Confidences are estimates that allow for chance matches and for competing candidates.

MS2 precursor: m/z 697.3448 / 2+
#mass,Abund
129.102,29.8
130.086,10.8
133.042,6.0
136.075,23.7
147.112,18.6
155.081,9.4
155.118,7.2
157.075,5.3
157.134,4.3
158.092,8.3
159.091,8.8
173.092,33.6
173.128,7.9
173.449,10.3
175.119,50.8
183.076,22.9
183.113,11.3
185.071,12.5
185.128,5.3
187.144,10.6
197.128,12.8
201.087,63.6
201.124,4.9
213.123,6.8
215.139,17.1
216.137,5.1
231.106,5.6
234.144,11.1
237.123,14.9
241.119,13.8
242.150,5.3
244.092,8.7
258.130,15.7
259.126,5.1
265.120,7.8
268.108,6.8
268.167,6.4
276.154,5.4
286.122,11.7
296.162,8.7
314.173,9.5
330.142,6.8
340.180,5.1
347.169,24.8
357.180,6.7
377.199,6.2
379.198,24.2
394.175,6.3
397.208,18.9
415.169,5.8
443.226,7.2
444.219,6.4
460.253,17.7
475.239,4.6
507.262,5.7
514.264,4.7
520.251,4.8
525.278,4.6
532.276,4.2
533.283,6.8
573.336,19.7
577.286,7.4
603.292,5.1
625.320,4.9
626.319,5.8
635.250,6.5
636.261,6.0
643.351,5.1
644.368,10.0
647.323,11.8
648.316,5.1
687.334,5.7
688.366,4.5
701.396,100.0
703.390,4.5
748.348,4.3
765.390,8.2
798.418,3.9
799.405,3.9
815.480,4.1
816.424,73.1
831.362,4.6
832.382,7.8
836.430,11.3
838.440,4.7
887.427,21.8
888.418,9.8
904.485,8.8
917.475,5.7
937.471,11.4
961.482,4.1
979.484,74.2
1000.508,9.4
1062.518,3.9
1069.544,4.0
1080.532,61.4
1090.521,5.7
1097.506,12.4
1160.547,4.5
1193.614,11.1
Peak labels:
m/z 147.112: y1+ +K
m/z 234.144: y2+ +S
m/z 394.175: y3+ +C[Carbamidomethyl]
m/z 507.262: y4+ +L
m/z 577.286: y9++
m/z 241.119: b2+ +[Delta:H(2)C(2)]-VD
m/z 643.351: b5+ +VFR
m/z 887.427: b7+ +ED
m/z 444.219: b7++
m/z 1000.508: b8+ +L
m/z 1160.547: b9+ +C[Carbamidomethyl]
m/z 129.102: y1-H2O+
m/z 130.086: y1-NH3+
m/z 216.137: y2-H2O+
m/z 213.123: a2+
m/z 133.042: Imm-C(cam)
Match: [Delta:H(2)C(2)]-VDVFREDLC[Carbamidomethyl]SK (prob. 35%)
Measured neutral mass: 1392.675 Da

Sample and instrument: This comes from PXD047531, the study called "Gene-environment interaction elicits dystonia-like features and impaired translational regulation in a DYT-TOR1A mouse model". The sample comes from Mus musculus. Conditions of this sample: material: cerebral cortex; treatment: naive (no nerve injury); fraction: 5. Digestion enzyme: trypsin. Mass spectrometer Orbitrap Fusion, fragmentation HCD.